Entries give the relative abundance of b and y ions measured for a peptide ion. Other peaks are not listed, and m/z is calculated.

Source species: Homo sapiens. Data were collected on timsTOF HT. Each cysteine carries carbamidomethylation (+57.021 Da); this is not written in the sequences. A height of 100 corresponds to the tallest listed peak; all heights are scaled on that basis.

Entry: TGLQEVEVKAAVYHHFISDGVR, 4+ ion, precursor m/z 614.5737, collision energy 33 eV
	272.1605 → 27 = b3
	331.2088 → 36 = y3
	400.2191 → 21 = b4
	446.2358 → 27 = y4
	465.7432 → 49 = y8++
	528.2902 → 43 = b10++
	529.2617 → 32 = b5
	533.2678 → 76 = y5
	534.2727 → 22 = y9++
	615.8044 → 30 = y10++
	628.3301 → 25 = b6
	646.3519 → 60 = y6
	665.3386 → 27 = y11++
	694.8746 → 54 = b13++
	700.8571 → 72 = y12++
	736.3757 → 36 = y13++
	793.4203 → 100 = y7
	800.4232 → 51 = y14++
	849.9573 → 62 = y15++
	856.4411 → 19 = b8
	914.4786 → 30 = y16++
	930.4792 → 36 = y8
	964.0129 → 33 = y17++
	1005.5258 → 17 = b18++
	1028.5342 → 43 = y18++
	1067.5381 → 18 = y9
	1230.6014 → 16 = y10
	1329.6698 → 23 = y11
	1400.7069 → 26 = y12

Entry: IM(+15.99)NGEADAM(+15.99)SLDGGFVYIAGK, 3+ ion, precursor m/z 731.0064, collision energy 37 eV
	261.1267 → 12 = b2
	275.1714 → 22 = y3
	375.1697 → 21 = b3
	388.2554 → 38 = y4
	399.2314 → 7 = y7++
	432.1911 → 18 = b4
	456.2529 → 8 = y9++
	513.7664 → 11 = y10++
	551.3188 → 55 = y5
	561.2337 → 18 = b5
	613.8244 → 9 = y12++
	632.2708 → 27 = b6
	650.3872 → 52 = y6
	687.3421 → 14 = y13++
	722.8607 → 15 = y14++
	747.2978 → 68 = b7
	797.4556 → 23 = y7
	818.3349 → 68 = b8
	854.4771 → 30 = y8
	880.4140 → 9 = y17++
	911.4985 → 78 = y9
	965.3703 → 16 = b9
	1026.5255 → 100 = y10
	1039.4639 → 5 = y20++
	1052.4023 → 12 = b10
	1139.6095 → 22 = y11
	1165.4863 → 8 = b11
	1226.6416 → 23 = y12
	1280.5133 → 6 = b12
	1337.5348 → 4 = b13
	1373.6770 → 3 = y13
	1394.5563 → 3 = b14
	1444.7141 → 6 = y14
	1541.6246 → 5 = b15
	1630.7781 → 4 = y16

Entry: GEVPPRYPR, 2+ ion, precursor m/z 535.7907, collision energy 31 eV
	383.1925 → 72 = b4
	636.3464 → 59 = b6
	688.3889 → 89 = y5
	785.4417 → 100 = y6
	884.5101 → 96 = y7
	896.4625 → 98 = b8

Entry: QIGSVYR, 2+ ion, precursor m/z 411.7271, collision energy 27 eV
	338.1823 → 12 = y2
	437.2507 → 12 = y3
	524.2827 → 11 = y4
	581.3042 → 100 = y5
	694.3882 → 15 = y6

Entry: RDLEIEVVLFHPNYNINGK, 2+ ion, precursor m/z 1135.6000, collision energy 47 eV
	272.1353 → 100 = b2
	318.1772 → 43 = y3
	708.3675 → 77 = y6
	855.4570 → 73 = b7
	919.4632 → 48 = y8
	1056.5221 → 65 = y9
	1067.6095 → 40 = b9
	1351.7368 → 52 = b11

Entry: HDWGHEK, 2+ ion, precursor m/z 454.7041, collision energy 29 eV
	413.2143 → 47 = y3
	496.1939 → 90 = b4
	633.2528 → 74 = b5
	656.3151 → 91 = y5
	762.2954 → 100 = b6
	771.3420 → 97 = y6

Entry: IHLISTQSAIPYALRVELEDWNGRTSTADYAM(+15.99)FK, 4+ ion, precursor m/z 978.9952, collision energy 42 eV
	251.1503 → 37 = b2
	364.2343 → 35 = b3
	477.3184 → 100 = b4
	564.3504 → 28 = b5
	675.3171 → 37 = y5
	793.4567 → 29 = b7
	832.3803 → 23 = y14++
	947.0333 → 35 = b17++
	1125.0126 → 22 = y19++
	1125.6101 → 25 = b20++
	1517.2424 → 17 = y26++

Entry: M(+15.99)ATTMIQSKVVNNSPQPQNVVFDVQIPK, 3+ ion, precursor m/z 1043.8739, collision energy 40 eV
	244.1656 → 34 = y2
	320.1275 → 33 = b3
	357.2496 → 40 = y3
	421.1751 → 25 = b4
	485.3082 → 35 = y4
	552.2156 → 25 = b5
	584.3766 → 15 = y5
	660.8361 → 24 = b12++
	665.2997 → 28 = b6
	692.3852 → 51 = y12++
	699.4036 → 32 = y6
	717.8576 → 23 = b13++
	761.3736 → 100 = b14++
	793.3583 → 18 = b7
	804.9409 → 33 = y14++
	846.4720 → 40 = y7
	848.4568 → 25 = y15++
	873.9293 → 47 = b16++
	905.4783 → 23 = y16++
	945.5404 → 34 = y8
	962.4998 → 37 = y17++
	986.4850 → 16 = b18++
	1008.4853 → 18 = b9
	1012.0340 → 33 = y18++
	1043.5065 → 16 = b19++
	1044.6088 → 15 = y9
	1061.5682 → 34 = y19++
	1093.0406 → 29 = b20++
	1107.5537 → 24 = b10
	1158.6517 → 28 = y10
	1169.1317 → 49 = y21++
	1206.6221 → 16 = b11
	1216.1090 → 18 = b22++
	1233.1610 → 18 = y22++
	1273.6226 → 16 = b23++
	1289.7030 → 33 = y23++
	1323.1567 → 17 = b24++
	1355.2233 → 22 = y24++
	1383.7631 → 18 = y12
	1387.1860 → 13 = b25++
	1405.7471 → 24 = y25++
	1434.7080 → 14 = b13
	1443.7280 → 21 = b26++
	1456.2710 → 22 = y26++
	1491.7896 → 17 = y27++
	1521.7400 → 25 = b14
	1608.8744 → 21 = y14
	1695.9065 → 16 = y15

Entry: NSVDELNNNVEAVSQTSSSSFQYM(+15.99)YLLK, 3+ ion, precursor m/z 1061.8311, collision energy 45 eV
	260.1969 → 30 = y2
	301.1506 → 44 = b3
	373.2809 → 30 = y3
	416.1776 → 33 = b4
	536.3442 → 48 = y4
	545.2202 → 30 = b5
	658.3043 → 44 = b6
	683.3796 → 38 = y5
	691.8367 → 47 = y11++
	735.3527 → 74 = y12++
	772.3472 → 34 = b7
	785.8765 → 21 = y13++
	846.4430 → 34 = y6
	849.9058 → 37 = y14++
	886.3901 → 32 = b8
	893.4218 → 60 = y15++
	942.9561 → 100 = y16++
	974.5016 → 35 = y7
	978.4746 → 83 = y17++
	1000.4330 → 21 = b9
	1042.9958 → 44 = y18++
	1099.5015 → 25 = b10
	1121.5699 → 61 = y8
	1208.6021 → 36 = y9
	1228.5441 → 19 = b11
	1263.5945 → 30 = y22++
	1295.6340 → 19 = y10
	1299.5812 → 30 = b12
	1382.6660 → 24 = y11
	1384.6578 → 43 = y24++
	1398.6495 → 40 = b13
	1469.6981 → 23 = y12

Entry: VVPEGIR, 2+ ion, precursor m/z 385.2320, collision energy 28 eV
	288.2030 → 10 = y2
	345.2245 → 61 = y3
	474.2671 → 35 = y4
	571.3198 → 100 = y5
	670.3882 → 9 = y6

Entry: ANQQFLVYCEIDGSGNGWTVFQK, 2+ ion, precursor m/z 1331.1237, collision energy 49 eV
	314.1459 → 46 = b3
	422.2398 → 96 = y3
	442.2045 → 29 = b4
	521.3082 → 63 = y4
	589.2729 → 78 = b5
	622.3559 → 100 = y5
	702.3569 → 71 = b6
	801.4254 → 83 = b7
	808.4352 → 53 = y6
	865.4567 → 42 = y7
	964.4887 → 46 = b8
	979.4996 → 46 = y8
	1036.5211 → 60 = y9
	1123.5531 → 33 = y10
	1124.5193 → 46 = b9
	1180.5746 → 32 = y11
	1253.5619 → 24 = b10
	1295.6014 → 55 = y12
	1366.6460 → 38 = b11
	1408.6855 → 69 = y13
	1481.6730 → 59 = b12
	1537.7281 → 60 = y14
	1697.7588 → 16 = y15

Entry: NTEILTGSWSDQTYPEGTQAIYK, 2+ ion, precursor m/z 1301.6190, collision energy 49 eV
	310.1761 → 40 = y2
	345.1405 → 89 = b3
	423.2602 → 46 = y3
	458.2245 → 43 = b4
	494.2973 → 60 = y4
	571.3086 → 52 = b5
	622.3559 → 49 = y5
	672.3563 → 100 = b6
	723.4036 → 25 = y6
	729.3777 → 54 = b7
	780.4250 → 78 = y7
	816.4098 → 72 = b8
	909.4677 → 23 = y8
	1002.4891 → 90 = b9
	1006.5204 → 99 = y9
	1089.5211 → 27 = b10
	1169.5837 → 42 = y10
	1204.5481 → 44 = b11
	1270.6313 → 33 = y11
	1332.6067 → 78 = b12
	1398.6899 → 22 = y12
	1433.6543 → 41 = b13
	1513.7169 → 26 = y13
	1596.7177 → 37 = b14
	1600.7489 → 23 = y14

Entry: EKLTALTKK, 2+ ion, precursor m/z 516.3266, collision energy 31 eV
	275.2078 → 41 = y2
	371.2289 → 40 = b3
	376.2554 → 59 = y3
	472.2766 → 46 = b4
	489.3395 → 41 = y4
	560.3766 → 25 = y5
	656.3978 → 22 = b6
	661.4243 → 100 = y6
	774.5084 → 49 = y7
	885.5404 → 35 = b8
	902.6033 → 78 = y8